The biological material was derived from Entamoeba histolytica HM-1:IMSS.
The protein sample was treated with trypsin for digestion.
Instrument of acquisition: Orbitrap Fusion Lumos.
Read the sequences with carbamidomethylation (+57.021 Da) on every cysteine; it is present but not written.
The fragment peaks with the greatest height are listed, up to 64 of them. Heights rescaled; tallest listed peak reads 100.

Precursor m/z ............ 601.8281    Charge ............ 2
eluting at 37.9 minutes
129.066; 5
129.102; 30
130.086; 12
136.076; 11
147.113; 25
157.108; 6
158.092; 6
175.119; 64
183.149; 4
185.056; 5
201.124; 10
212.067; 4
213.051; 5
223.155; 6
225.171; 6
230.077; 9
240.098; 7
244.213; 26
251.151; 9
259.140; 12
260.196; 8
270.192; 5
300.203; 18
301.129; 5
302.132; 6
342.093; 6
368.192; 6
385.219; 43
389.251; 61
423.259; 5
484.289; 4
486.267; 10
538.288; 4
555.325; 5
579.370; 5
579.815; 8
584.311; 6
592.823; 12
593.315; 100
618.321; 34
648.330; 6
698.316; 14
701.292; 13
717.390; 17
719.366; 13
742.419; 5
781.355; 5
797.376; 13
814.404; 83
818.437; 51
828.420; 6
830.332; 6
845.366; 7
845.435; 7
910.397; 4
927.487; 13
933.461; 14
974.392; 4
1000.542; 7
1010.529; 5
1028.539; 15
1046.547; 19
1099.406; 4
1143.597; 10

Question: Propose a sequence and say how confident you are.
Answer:
- RLDVAGSDITR (prob. 99%)

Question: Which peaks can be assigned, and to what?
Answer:
mz,ion
129.07,internal-AG
157.11,y1-H2O
158.09,y1-NH3
175.12,y1
259.14,y2-NH3
270.19,b2
368.19,b3-NH3
385.22,b3
389.25,y3
484.29,b4
486.27,y4-H2O
555.33,b5
592.82,prec-H2O++
593.32,prec-NH3++
648.33,y6
719.37,y7
797.38,b8-NH3
814.40,b8
818.44,y8
927.49,b9
933.46,y9
1000.54,a10
1010.53,b10-H2O
1028.54,b10
1046.55,y10

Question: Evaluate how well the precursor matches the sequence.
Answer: m/z calculated: 601.8280. Resulting error: +0.1 ppm.

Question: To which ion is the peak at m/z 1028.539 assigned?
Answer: m/z 1028.539 represents b10, namely the first 10 residues (RLDVAGSDIT), charge 1+.

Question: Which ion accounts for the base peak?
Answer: The peak at m/z 593.315 is prec-NH3++: the whole peptide after loss of ammonia.

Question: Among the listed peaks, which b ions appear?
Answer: b2, b3, b4, b5, b8, b9 and b10.